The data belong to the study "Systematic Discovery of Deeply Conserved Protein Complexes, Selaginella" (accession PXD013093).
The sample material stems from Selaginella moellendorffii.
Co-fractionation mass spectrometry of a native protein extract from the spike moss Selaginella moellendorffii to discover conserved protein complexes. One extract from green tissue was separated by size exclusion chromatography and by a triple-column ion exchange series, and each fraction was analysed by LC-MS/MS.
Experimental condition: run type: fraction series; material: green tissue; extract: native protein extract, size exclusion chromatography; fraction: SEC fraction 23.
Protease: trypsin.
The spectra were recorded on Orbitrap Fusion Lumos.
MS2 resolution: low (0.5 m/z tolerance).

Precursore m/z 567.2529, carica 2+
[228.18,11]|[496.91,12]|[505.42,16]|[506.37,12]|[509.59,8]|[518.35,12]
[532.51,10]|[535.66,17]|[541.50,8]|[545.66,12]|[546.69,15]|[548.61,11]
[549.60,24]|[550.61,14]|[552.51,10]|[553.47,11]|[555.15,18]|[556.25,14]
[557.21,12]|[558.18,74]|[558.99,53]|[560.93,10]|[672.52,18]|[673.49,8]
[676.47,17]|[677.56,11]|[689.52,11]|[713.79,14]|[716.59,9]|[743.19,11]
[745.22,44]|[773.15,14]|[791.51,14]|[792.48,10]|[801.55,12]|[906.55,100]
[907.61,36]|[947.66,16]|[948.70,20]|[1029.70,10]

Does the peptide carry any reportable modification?
None.

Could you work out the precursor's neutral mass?
Using (m/z − 1.00728) × 2, the mass is 1132.491 Da.

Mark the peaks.
676.47 [y6], 791.51 [y7 +D], 906.55 [y8 +D], 228.18 [b2 +NL], 558.18 [prec-H2O²⁺], 907.61 [y8 isotope]

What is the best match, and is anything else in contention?
* NLDDGIDDEK (very high)

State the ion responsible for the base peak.
m/z 906.55 is labelled y8, which refers to the last 8 residues (DDGIDDEK), charge 1+.

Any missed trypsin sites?
None were missed.

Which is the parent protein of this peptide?
Polyadenylate-binding protein (SELMODRAFT_269256, D8SVF1), residues 300 to 309.